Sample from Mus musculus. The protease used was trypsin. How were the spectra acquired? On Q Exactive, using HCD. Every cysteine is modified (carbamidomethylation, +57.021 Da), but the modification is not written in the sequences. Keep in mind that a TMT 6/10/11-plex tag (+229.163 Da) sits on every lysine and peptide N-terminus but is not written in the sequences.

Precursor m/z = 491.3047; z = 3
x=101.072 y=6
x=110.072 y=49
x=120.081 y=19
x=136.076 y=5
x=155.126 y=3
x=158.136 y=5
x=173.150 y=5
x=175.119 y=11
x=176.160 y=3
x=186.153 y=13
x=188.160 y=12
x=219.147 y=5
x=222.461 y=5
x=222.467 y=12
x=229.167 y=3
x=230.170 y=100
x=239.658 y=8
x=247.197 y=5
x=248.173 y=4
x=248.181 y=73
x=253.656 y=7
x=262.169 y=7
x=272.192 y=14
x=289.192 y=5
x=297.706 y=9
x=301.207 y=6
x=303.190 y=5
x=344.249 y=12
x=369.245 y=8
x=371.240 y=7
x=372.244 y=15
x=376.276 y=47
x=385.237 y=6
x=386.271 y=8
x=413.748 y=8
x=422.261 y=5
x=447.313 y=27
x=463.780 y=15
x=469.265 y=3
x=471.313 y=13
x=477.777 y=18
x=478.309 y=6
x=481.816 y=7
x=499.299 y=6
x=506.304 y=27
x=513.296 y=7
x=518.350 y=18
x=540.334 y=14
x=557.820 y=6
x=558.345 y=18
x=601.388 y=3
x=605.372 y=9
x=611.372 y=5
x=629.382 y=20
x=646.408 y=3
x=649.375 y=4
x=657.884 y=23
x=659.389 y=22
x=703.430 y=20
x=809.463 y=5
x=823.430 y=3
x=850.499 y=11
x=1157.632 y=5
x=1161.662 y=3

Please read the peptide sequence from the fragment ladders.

Precursor m/z = 491.3047, charge = 3+, neutral mass = 1470.892 Da.

With water plus a proton (19.018) as the starting point, the y ladder from the C-terminus reads:
y1 376.276: +357.258 = K(+229.16)
y2 447.313: +71.037 = A
y3 518.350: +71.037 = A
y4 646.408: +128.058 = Q
y5 703.430: +57.022 = G
y6 850.499: +147.069 = F
Subtracting the last y ion from MH+: 621.40 = a gap, not read here

The steps fix <gap 621.40>FGQAAK, where a mass stands for residues that they leave open.

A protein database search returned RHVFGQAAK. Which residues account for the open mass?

621.40 = [+229.1629]-RHV (calculated 621.391)
Calculated mass 1470.883 Da; observed 1470.892 Da.

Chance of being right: 99%
Ions assigned:
230.170	cleaved tag
110.072	H immonium
376.276	y1
506.304	b2-17
447.313	y2
629.382	y4-17
703.430	y5
120.081	F immonium
518.350	y3
477.777	b6(2+)
850.499	y6
605.372	b3-17
413.748	b5(2+)
386.271	b1
253.656	b2-17(2+)
262.169	b2(2+)
513.296	b7(2+)
101.072	Q immonium
385.237	b4(2+)
809.463	b5-17
303.190	b3-17(2+)
469.265	b6-17(2+)
646.408	y4